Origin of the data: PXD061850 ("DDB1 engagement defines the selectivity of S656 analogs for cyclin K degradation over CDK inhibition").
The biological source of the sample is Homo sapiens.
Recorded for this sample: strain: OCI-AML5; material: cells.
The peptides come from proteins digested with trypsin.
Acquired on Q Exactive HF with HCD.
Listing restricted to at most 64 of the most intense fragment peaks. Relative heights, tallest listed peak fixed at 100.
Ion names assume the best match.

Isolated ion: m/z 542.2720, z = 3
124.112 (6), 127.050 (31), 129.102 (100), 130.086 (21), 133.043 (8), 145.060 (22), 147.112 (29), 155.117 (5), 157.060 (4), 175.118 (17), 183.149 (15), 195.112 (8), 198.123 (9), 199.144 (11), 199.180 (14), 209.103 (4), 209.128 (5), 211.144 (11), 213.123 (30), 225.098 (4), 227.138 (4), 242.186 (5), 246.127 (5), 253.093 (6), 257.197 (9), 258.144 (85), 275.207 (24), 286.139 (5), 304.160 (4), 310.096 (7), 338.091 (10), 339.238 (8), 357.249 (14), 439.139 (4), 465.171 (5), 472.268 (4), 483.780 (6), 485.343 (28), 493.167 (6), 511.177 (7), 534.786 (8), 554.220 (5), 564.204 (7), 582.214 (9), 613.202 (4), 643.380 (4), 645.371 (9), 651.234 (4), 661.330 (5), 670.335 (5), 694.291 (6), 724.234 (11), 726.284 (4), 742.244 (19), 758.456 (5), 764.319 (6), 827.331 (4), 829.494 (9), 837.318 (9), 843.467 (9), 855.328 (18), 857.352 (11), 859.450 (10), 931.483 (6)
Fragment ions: 147.112 is y_1 | 275.207 is y_2 | 485.343 is y_4 | 758.456 is y_6 | 829.494 is y_7 | 483.780 is y_8^2 | 670.335 is y_11^2 | 286.139 is b_2 | 129.102 is y_1-18 | 130.086 is y_1-17 | 257.197 is y_2-18 | 661.330 is y_11-18^2 | 145.060 is a_1 | 258.144 is a_2 | 339.238 is internal-PIK | 511.177 is internal-EEDH | 133.043 is immonium C(cam)
First choice: (cam)-DLEEDHAC(cam)IPIKK [likely, 65%]; D(cam)LEEDHAC(cam)IPIKK [long shot, 5%]
Same sequence; the site is what is uncertain.
Observed mass: 1623.794 Da